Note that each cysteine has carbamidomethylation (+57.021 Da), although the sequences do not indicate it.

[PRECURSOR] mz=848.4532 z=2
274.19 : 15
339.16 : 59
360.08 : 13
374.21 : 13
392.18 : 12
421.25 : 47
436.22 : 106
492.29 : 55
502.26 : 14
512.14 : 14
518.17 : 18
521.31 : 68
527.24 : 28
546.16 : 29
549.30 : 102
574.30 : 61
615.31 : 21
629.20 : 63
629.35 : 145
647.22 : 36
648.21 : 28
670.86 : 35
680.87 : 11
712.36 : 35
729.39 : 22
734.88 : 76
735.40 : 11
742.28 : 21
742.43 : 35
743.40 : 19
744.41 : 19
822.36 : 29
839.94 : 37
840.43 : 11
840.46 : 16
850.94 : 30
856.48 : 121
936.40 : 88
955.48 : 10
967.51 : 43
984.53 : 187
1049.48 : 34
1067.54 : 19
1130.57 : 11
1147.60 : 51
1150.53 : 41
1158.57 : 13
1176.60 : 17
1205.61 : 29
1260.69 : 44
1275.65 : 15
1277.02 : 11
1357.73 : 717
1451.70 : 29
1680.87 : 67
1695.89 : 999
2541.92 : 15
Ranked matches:
1) (-17.03)-QVQPLYQNLHAFVR, probability 99%
Mods: cyclisation to pyroglutamate on the N-terminus
Molecular formula: C79H118N22O20
Theoretical neutral mass: 1694.8893 Da
Error: +1.5 ppm
Share of listed intensity explained: 81%
Measured neutral mass: 1694.892 Da
Order not shown by the fragments: Q1-V2, V13-R14
Identified fragments: 274.19 (y2), 339.16 (b3), 374.21 (internal PLY), 421.25 (y3), 436.22 (b4), 492.29 (y4), 502.26 (internal QPLY), 521.31 (a5), 549.30 (b5), 574.30 (y9^2+), 629.35 (y5), 670.86 (y11-NH3^2+), 712.36 (b6), 729.39 (internal PLYQNL), 734.88 (y12-NH3^2+), 742.43 (y6), 743.40 (y12^2+), 839.94 (parent-NH3^2+), 840.43 (b7), 856.48 (y7), 967.51 (y8-NH3), 984.53 (y8), 1067.54 (b9), 1130.57 (y9-NH3), 1147.60 (y9), 1260.69 (y10), 1275.65 (b11), 1357.73 (y11), 1695.89 (parent)

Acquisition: The protein sample was treated with trypsin for digestion. Acquisition was done on timsTOF Pro.